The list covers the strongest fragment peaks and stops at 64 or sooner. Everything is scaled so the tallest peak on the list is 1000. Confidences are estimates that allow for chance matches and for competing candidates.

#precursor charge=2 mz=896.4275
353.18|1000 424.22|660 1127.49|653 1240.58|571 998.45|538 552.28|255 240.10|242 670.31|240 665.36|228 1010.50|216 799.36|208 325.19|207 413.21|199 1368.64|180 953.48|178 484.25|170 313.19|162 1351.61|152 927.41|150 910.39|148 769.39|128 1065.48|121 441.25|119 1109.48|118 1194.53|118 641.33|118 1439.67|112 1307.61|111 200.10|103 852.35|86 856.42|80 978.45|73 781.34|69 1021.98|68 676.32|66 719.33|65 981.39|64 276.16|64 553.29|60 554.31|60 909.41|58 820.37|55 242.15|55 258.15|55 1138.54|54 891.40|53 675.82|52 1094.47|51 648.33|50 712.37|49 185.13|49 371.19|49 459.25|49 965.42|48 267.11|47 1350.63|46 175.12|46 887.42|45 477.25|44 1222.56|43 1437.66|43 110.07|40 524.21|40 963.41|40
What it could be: {"(pyro)-QQLAQLEAQEGEAHEK": 0.99}
Modified residues: cyclisation to pyroglutamate on the N-terminus; Calculated mass: 1790.8435 Da; Share of listed intensity explained: 77%; Bonds covered: 12 of 15; Source protein: Periplakin (PPL, F1N2K8); Protein positions: 1537-1552; Protein's organism: Bos taurus; Residues whose order the peaks leave open: Q1-Q2, G11-E12, E15-K16
Fragment annotation:
* 110.07 = imm H
* 185.13 = internal-LA
* 200.10 = internal-AQ
* 240.10 = b2
* 242.15 = internal-QL
* 258.15 = y2-H2O
* 267.11 = internal-HE
* 276.16 = y2
* 313.19 = internal-QLA
* 325.19 = a3
* 353.18 = b3
* 371.19 = internal-QLE
* 413.21 = y3
* 424.22 = b4
* 441.25 = internal-QLAQ
* 484.25 = y4
* 552.28 = b5
* 648.33 = b6-NH3
* 665.36 = b6
* 670.31 = y6
* 675.82 = y12-H2O^2
* 676.32 = y12-NH3^2
* 781.34 = y7-H2O
* 799.36 = y7
* 887.42 = p-H2O^2
* 909.41 = y8-H2O
* 910.39 = y8-NH3
* 927.41 = y8
* 998.45 = y9
* 1109.48 = y10-H2O
* 1127.49 = y10
* 1240.58 = y11
* 1350.63 = y12-H2O
* 1351.61 = y12-NH3
* 1368.64 = y12
* 1439.67 = y13

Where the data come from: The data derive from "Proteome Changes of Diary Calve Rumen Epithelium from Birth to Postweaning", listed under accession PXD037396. Material from Bos taurus was analysed. Digestion of the proteins employed trypsin. Run on Q Exactive HF, fragmented with HCD.